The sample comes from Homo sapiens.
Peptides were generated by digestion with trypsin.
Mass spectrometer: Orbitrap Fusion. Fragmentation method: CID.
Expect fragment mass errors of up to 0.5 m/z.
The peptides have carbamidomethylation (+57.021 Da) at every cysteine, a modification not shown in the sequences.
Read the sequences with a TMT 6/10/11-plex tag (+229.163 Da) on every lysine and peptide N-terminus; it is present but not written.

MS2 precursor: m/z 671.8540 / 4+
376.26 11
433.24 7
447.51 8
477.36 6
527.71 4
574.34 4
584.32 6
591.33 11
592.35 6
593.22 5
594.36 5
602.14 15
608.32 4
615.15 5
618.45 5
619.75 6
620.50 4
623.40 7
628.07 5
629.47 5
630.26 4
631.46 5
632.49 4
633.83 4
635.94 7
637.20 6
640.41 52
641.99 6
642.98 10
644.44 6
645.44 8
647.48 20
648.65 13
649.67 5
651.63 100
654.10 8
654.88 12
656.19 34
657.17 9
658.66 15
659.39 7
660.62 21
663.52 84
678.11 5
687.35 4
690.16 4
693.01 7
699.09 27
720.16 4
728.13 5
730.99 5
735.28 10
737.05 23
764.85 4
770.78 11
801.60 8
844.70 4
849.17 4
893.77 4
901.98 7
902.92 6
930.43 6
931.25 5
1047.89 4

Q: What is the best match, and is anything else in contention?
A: KPDREEIQM(+15.99)SNM(+15.99)GSNTK (confidence 99%)

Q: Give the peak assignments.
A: 376.26 is y1 +K; 477.36 is y2 +T; 591.33 is y3 +N; 735.28 is y5 +GS; 801.60 is b9++; 901.98 is b11++ +SN; 656.19 is a2

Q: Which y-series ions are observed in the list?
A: y1, y2, y3 and y5.

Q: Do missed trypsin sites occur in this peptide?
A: Yes: after R4 (1 in all).

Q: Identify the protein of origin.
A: Catenin delta-1 (CTNND1, O60716), residues 882 to 898.

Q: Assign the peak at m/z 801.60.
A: At m/z 801.60: b9++, corresponding to the first 9 residues (KPDREEIQM), charge 2+.